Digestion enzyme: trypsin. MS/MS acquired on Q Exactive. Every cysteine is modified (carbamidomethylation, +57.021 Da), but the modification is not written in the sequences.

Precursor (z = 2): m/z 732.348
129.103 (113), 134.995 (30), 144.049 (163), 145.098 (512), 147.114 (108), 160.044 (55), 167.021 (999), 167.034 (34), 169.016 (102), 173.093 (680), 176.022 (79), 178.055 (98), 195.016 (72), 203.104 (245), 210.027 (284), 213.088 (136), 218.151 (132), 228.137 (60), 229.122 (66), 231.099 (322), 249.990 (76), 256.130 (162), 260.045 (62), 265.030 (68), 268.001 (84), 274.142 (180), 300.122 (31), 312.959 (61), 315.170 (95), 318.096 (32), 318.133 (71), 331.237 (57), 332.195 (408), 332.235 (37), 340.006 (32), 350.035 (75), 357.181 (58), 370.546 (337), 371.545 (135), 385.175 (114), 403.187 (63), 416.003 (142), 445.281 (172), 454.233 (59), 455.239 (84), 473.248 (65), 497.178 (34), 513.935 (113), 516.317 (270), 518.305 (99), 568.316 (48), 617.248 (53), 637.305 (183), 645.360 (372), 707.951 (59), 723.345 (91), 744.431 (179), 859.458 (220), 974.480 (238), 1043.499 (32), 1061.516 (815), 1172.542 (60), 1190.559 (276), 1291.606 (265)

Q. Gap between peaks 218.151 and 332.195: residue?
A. The gap equals 114.044 and corresponds to asparagine (N), which has a residue mass of 114.043.

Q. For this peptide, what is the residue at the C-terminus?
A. The residue is lysine (K).

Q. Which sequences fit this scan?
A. TATESDDVEAINAK (almost certain, 99%)

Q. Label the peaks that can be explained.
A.
- y1-H2O, 129.103
- a2, 145.098
- y1, 147.114
- b2, 173.093
- internal TE-CO, 203.104
- internal TE-H2O, 213.088
- y2, 218.151
- internal IN, 228.137
- internal VE, 229.122
- internal TE, 231.099
- b3-H2O, 256.130
- b3, 274.142
- internal TES-H2O, 300.122
- y3-NH3, 315.170
- internal SDD, 318.096
- internal TES, 318.133
- y3, 332.195
- b4-H2O, 385.175
- b4, 403.187
- y4, 445.281
- y5, 516.317
- y12-H2O++, 637.305
- y6, 645.360
- p-H2O++, 723.345
- y7, 744.431
- y8, 859.458
- y9, 974.480
- y10-H2O, 1043.499
- y10, 1061.516
- y11-H2O, 1172.542
- y11, 1190.559
- y12, 1291.606